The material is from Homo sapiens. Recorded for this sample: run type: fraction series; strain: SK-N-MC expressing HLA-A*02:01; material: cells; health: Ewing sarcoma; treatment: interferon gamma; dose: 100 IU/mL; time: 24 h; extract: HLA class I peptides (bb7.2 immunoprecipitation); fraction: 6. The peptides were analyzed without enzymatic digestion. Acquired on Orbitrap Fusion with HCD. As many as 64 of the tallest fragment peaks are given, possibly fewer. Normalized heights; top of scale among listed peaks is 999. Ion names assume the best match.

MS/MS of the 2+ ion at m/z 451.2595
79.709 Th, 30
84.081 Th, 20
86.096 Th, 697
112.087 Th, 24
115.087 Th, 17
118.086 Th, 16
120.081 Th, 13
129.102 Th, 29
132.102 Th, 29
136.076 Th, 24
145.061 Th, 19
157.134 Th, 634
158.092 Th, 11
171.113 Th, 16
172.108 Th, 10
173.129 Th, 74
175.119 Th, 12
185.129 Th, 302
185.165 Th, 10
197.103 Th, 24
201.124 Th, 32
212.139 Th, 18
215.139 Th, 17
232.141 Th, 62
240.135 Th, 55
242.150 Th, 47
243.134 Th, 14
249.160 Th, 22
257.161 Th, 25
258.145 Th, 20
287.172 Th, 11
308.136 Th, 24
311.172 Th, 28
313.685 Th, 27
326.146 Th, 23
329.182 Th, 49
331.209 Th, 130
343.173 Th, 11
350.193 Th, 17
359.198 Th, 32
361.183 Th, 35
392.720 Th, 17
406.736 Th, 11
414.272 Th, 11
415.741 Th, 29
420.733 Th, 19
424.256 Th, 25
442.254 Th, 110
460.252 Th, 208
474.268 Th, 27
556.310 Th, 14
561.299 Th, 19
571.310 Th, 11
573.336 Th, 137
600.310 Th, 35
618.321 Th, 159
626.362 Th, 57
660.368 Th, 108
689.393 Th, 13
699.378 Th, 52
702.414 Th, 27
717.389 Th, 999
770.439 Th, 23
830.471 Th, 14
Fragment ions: 717.389 = y7, 86.096 = imm(L/I), 157.134 = a2, 185.129 = b2, 460.252 = y4, 573.336 = y5, 331.209 = y3, 442.254 = precursor-18^2+, 660.368 = y6, 173.129 = internal SI-28, 240.135 = internal LGS-18, 699.378 = y7-18, 329.182 = b4, 242.150 = b3, 359.198 = y7^2+, 201.124 = internal SI, 415.741 = y8^2+, 311.172 = b4-18, 424.256 = b5-18, 257.161 = y2-17, 112.087 = imm(R-17), 258.145 = internal LGS, 145.061 = internal GS, 350.193 = y7-18^2+, 392.720 = b8^2+, 215.139 = internal IE-28, 118.086 = y1, 171.113 = internal LG, 243.134 = internal IE, 830.471 = y8, 556.310 = y5-17, 571.310 = b6, 287.172 = y5^2+, 343.173 = internal EGR, 406.736 = y8-18^2+
Proposed peptides:
- ALGSIEGRV | 99%
Theoretical neutral mass: 900.5029 Da
Error: +1.7 ppm
Share of listed intensity explained: 83%
Bond coverage: 7 of 8
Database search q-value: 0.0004
Protein: mRNA export factor RAE1 (RAE1, P78406)
Position in protein: 232-240
Protein's organism: Homo sapiens
Observed mass: 900.504 Da